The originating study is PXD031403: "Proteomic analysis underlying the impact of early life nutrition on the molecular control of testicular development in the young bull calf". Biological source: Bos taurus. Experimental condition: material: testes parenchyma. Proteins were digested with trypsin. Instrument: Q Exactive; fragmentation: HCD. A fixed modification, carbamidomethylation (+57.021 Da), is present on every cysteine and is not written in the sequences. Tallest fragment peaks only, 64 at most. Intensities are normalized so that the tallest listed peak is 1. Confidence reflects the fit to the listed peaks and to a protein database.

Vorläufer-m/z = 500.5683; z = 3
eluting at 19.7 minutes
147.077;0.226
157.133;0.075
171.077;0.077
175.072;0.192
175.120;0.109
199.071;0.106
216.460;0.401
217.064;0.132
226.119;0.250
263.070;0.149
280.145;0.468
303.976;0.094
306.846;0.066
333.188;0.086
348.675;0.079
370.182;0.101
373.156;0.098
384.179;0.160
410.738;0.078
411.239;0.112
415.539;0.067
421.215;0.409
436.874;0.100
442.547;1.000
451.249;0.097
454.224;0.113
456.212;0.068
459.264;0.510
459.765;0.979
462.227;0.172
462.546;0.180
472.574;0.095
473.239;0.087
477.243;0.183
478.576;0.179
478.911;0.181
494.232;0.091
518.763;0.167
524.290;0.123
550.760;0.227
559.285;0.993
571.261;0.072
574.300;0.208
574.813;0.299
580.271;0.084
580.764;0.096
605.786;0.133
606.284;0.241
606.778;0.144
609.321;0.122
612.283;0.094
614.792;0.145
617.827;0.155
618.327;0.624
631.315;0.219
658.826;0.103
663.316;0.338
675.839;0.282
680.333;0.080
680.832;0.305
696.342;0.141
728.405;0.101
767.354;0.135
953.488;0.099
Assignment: SSPQM(+15.99)GSLHPESAR
Est. probability: 99%
Modifications: oxidation on M5
Calculated monoisotopic mass: 1498.6834 Da
Intensity explained: 40%
Cleavages seen: 9 of 13
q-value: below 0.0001
Observed mass: 1498.683 Da
What each peak is: 147.077 -> a2; 175.072 -> b2; 175.120 -> y1; 280.145 -> y5^2; 333.188 -> y3; 348.675 -> y6^2; 373.156 -> int. PQM(+15.99); 442.547 -> y12^3; 462.227 -> y4; 477.243 -> y9^2; 518.763 -> y10-64^2; 550.760 -> y10^2; 559.285 -> y5; 605.786 -> y11-18^2; 606.284 -> y11-17^2; 614.792 -> y11^2; 631.315 -> y12-64^2; 663.316 -> y12^2; 696.342 -> y6; 953.488 -> y9